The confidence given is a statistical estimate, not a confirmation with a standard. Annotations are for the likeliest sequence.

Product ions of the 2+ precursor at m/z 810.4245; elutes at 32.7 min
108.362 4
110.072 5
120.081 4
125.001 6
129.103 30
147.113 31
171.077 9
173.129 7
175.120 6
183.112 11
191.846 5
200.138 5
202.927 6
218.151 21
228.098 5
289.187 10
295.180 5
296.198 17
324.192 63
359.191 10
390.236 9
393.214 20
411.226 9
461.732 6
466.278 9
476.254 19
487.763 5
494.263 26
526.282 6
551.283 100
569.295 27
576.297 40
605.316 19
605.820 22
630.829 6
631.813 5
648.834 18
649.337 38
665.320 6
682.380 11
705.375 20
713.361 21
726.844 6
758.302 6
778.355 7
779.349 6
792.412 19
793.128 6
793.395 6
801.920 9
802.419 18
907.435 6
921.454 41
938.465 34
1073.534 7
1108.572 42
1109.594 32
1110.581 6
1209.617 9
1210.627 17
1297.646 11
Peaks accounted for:
147.11: y(1)
218.15: y(2)
289.19: y(3)
390.24: y(4)
576.30: y(6)
713.36: y(7)
938.47: y(9)
526.28: y(10)++
1108.57: y(11)
1209.62: y(12)
605.32: y(12)++
648.83: y(13)++
705.38: y(14)++
324.19: b(3)
411.23: b(4)
569.30: b(6)
682.38: b(7)
551.28: b(11)++
129.10: y(1)-H2O
200.14: y(2)-H2O
921.45: y(9)-NH3
393.21: b(4)-H2O
494.26: b(5)-H2O
183.11: a(2)
296.20: a(3)
801.92: precursor-NH3++
359.19: int(ISTG)
110.07: imm. H
605.82: y(12)++ isotope
Peptide: (pyro)-QVISTGIQPHGETAAK
Confidence in the match: 99%
Modified residues: cyclisation to pyroglutamate on the N-terminus
Calculated mass: 1618.8315 Da
Precursor error: +1.8 ppm
Intensity explained: 69%
Protein's organism: Homo sapiens
Order taken from the database: Q1-V2, Q8-P9

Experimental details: Organism(s): Homo sapiens. Recorded for this sample: strain: HEK293T; medium: DMEM with 10% fetal calf serum and 2 mM glutamine; method: Q Exactive, HCD, label-free. Protein cleavage by trypsin. The spectra were recorded with HCD fragmentation.